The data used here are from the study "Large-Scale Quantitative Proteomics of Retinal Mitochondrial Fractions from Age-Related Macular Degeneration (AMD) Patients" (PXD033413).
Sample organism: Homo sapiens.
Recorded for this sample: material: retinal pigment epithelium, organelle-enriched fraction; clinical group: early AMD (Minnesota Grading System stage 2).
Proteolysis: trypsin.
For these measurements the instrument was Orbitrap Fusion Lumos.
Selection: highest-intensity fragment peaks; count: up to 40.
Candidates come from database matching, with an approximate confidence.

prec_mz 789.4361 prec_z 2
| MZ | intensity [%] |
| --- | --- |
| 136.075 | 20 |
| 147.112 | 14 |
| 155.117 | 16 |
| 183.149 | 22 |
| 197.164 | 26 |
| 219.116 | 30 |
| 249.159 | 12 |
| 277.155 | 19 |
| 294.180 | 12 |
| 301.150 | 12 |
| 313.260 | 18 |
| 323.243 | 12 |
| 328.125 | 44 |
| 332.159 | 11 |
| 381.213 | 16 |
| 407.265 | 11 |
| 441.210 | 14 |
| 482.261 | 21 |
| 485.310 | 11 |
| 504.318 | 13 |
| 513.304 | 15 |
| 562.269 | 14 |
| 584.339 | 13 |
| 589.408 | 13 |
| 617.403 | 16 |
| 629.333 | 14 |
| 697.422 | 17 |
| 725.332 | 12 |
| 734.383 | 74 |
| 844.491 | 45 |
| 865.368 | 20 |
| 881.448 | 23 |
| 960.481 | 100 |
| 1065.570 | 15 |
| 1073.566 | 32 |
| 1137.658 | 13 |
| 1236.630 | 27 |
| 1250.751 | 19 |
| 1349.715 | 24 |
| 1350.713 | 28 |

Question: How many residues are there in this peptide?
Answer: Residue count: 15.

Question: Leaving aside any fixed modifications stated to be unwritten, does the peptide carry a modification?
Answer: Nope.

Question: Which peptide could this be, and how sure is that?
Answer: {"KGDLVAIFPPVLHGD": 0.99}

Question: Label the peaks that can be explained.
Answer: y3+ 328.125, y4+ 441.210, y7+ 734.383, y8+ 881.448, y10+ 1065.570, b3+ 301.150, b5+ 513.304, b6+ 584.339, b7+ 697.422, b8+ 844.491, b11+ 1137.658, b12+ 1250.751, a5+ 485.310, internal PPV 294.180, internal PPVL 407.265

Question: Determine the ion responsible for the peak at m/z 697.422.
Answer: The annotation at m/z 697.422 is b7+, which stands for the first 7 residues (KGDLVAI), charge 1+.

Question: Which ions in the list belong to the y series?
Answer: y3, y4, y7, y8 and y10.

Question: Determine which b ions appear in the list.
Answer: b3, b5, b6, b7, b8, b11 and b12.